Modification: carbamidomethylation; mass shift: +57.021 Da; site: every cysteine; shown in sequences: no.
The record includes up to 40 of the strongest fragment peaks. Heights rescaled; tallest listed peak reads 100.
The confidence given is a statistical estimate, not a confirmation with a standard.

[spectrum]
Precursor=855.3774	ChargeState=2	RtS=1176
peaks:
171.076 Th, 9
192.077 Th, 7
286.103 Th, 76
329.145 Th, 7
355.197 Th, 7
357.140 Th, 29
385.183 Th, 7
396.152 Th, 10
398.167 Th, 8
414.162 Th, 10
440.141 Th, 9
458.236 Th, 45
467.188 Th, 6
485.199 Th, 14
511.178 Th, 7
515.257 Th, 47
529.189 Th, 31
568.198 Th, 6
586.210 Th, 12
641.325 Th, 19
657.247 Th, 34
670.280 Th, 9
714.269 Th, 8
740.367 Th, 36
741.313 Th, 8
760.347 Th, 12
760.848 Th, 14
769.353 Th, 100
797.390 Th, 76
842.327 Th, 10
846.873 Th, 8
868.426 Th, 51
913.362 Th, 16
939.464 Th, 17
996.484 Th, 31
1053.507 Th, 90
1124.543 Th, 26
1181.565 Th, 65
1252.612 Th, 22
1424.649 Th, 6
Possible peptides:
- GDP[Oxidation]GDAGAGGAAGPQGP[Oxidation]P[Oxidation]GR [75%]
Observed mass: 1708.740 Da
What each peak is:
m/z 171.08: internal-P[Oxidation]G
m/z 286.10: b3
m/z 357.14: internal-P[Oxidation]GDA
m/z 414.16: internal-P[Oxidation]GDAG
m/z 440.14: b5-H2O
m/z 458.24: y4
m/z 485.20: internal-P[Oxidation]GDAGA
m/z 511.18: b6-H2O
m/z 515.26: y5
m/z 529.19: b6
m/z 568.20: b7-H2O
m/z 586.21: b7
m/z 657.25: b8
m/z 714.27: b9
m/z 740.37: y7
m/z 760.35: y18-H2O²⁺
m/z 760.85: y18-H2O²⁺ 13C
m/z 769.35: y18²⁺
m/z 797.39: y8
m/z 842.33: b11
m/z 868.43: y9
m/z 913.36: b12
m/z 939.46: y10
m/z 996.48: y11
m/z 1053.51: y12
m/z 1124.54: y13
m/z 1181.57: y14
m/z 1252.61: y15
m/z 1424.65: y17

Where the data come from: The sample material stems from Porites lobata. Sample details: material: coral fragment; extract: host S9 post-mitochondrial protein fraction, tryptic digest. The digest was prepared with trypsin. The mass spectrometer used was Q Exactive, with HCD as the fragmentation method.